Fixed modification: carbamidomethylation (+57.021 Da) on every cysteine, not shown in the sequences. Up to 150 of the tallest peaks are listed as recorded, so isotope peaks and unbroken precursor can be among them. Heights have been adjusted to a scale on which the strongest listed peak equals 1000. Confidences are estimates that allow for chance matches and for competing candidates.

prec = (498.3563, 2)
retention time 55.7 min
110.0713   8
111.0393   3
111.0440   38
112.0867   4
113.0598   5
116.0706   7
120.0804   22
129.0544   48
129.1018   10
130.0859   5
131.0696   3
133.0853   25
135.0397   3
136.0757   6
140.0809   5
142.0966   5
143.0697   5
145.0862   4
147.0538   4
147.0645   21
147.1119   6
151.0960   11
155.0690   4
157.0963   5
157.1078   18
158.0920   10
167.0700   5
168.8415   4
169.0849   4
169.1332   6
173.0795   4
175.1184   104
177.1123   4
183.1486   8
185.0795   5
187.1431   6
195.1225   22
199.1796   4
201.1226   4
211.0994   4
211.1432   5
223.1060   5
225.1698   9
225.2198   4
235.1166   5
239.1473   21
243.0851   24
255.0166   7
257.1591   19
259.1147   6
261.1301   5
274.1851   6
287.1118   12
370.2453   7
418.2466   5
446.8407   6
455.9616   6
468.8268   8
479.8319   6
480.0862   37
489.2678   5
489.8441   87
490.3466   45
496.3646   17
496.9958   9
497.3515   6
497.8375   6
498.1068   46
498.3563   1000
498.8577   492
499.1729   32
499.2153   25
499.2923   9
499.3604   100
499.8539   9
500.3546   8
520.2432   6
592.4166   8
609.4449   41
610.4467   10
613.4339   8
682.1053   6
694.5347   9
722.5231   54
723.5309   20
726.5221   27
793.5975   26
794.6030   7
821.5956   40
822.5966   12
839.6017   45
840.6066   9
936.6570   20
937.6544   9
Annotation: 112.0867 (imm(R-NH3)); 157.1078 (y1-H2O); 158.0920 (y1-NH3); 175.1184 (y1); 257.1591 (y2-NH3); 274.1851 (y2); 370.2453 (y3-NH3); 489.8441 (parent-NH3^2+); 490.3466 (parent-NH3^2+ isotope); 496.3646 (b4); 498.3563 (parent^2+); 498.8577 (parent^2+ isotope); 592.4166 (b5-NH3); 609.4449 (b5); 610.4467 (b5 isotope); 613.4339 (y5); 694.5347 (a6); 722.5231 (b6); 723.5309 (b6 isotope); 726.5221 (y6); 793.5975 (a7); 794.6030 (a7 isotope); 821.5956 (b7); 822.5966 (b7 isotope); 839.6017 (y7); 840.6066 (y7 isotope)
Candidate peptides: {"RLIIILVR": "99%"}
Mods: none
Chemical formula: C47H90N14O9
Monoisotopic mass: 994.7015 Da
Intensity explained: 73%
Cleavages seen: 7 of 7
Precursor neutral mass: 994.698 Da

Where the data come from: The sample derives from Homo sapiens. The protein sample was treated with trypsin for digestion. Peptides were fragmented with HCD.